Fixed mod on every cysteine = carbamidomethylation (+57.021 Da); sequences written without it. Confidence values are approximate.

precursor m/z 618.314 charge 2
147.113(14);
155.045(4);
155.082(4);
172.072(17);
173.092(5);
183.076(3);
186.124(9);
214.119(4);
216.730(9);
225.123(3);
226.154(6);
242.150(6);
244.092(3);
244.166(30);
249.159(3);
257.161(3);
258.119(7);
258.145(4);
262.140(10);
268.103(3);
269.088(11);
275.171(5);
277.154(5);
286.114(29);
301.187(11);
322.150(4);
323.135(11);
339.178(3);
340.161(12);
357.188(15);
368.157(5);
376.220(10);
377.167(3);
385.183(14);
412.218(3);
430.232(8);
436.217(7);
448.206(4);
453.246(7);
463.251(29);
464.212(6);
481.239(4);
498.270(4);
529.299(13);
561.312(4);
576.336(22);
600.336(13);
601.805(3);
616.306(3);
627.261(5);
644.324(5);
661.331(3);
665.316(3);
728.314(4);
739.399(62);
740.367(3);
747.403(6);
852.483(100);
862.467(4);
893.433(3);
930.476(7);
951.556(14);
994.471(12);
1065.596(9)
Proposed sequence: LQTDIEEM(ox)IK
ID confidence: 90%
Chemical formula: C52H90N12O20S
Intensity explained: 7%
Bond coverage: 4 of 9
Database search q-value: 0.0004
Source protein: Basement membrane-specific heparan sulfate proteoglycan core protein (LAMA1, F1MEG3)
Protein positions: 1667-1676
Organism: Bos taurus
Stretches of unproven order: L1-Q2, D4-I5, E6-I9
Annotated peaks:
y1 147.113
y5 665.316
y7 893.433
y8 994.471
b2 242.150
y8-CH4SO 930.476
b2-NH3 225.123
Likely also present: GNNVLYISTQK (2+), giving b2 172.072, y2 275.171, b3 286.114, y3 376.220, b4 385.183, y4 463.251, b5 498.270, y5 576.336, b6 661.331, y6 739.399, y7 852.483, y8 951.556, y9 1065.596

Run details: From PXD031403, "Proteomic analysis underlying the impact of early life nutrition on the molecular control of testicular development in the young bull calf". The analysed material came from Bos taurus. Recorded for this sample: material: testes parenchyma. The digesting enzyme was trypsin. For these measurements the instrument was Q Exactive and fragmentation was done by HCD.